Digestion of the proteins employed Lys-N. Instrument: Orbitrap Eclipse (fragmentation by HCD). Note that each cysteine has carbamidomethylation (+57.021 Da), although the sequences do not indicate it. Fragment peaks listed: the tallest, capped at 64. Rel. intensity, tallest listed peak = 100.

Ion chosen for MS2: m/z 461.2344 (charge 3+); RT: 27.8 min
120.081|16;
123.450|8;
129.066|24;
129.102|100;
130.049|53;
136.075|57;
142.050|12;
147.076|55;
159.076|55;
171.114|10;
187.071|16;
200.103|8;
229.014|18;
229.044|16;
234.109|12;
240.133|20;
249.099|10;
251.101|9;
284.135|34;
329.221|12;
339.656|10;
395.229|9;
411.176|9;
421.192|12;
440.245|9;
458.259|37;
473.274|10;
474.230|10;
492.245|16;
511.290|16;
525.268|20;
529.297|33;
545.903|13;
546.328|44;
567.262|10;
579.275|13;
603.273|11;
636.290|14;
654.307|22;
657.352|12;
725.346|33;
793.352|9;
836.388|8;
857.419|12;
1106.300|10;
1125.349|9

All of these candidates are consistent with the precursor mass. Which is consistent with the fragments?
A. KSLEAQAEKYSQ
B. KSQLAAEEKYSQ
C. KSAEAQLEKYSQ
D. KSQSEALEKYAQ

Final answer: A, KSLEAQAEKYSQ.

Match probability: 0.99
Fragment matches:
mz,ion
147.076,y1
234.109,y2
525.268,y4
654.307,y5
725.346,y6
329.221,b3
458.259,b4
529.297,b5
657.352,b6
129.066,y1-H2O
130.049,y1-NH3
636.290,y5-H2O
836.388,y7-NH3
440.245,b4-H2O
511.290,b5-H2O
200.103,int(AQ)
251.101,int(YS)
492.245,int(AEKY)
136.075,imm Y